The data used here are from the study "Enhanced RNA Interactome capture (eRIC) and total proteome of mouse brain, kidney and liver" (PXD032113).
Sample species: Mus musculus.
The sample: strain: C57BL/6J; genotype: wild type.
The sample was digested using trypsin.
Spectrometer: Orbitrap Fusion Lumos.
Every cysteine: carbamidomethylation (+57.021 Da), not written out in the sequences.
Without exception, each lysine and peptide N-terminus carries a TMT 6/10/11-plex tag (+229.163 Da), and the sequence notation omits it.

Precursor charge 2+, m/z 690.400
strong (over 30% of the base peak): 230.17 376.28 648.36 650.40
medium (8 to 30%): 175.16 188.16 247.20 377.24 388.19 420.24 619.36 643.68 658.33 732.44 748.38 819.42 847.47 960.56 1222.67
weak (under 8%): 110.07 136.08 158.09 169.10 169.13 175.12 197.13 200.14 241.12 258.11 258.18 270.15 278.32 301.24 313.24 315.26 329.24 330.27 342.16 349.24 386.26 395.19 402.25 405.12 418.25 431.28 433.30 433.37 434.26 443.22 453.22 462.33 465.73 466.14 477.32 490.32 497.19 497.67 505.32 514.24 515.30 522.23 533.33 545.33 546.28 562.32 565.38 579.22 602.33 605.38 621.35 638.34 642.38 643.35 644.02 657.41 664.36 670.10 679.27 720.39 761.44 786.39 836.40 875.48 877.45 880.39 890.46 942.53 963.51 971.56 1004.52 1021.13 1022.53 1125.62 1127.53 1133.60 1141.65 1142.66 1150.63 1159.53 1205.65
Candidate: W(kyn)LDINEK
ID confidence: 0.90
Could also be: none
Chemical formula: C57[13C]8H104N12[15N]2O18
Theoretical neutral mass: 1378.7862 Da
Protein match: Nesprin-2 (Syne2, Q6ZWQ0)
Protein positions: 1617-1623
Measured neutral mass: 1378.785 Da
Annotation: 376.28 = y1; 505.32 = y2; 619.36 = y3; 732.44 = y4; 847.47 = y5; 960.56 = y6; 420.24 = b1; 533.33 = b2; 648.36 = b3; 761.44 = b4; 875.48 = b5; 1004.52 = b6; 602.33 = y3-NH3; 230.17 = intact tag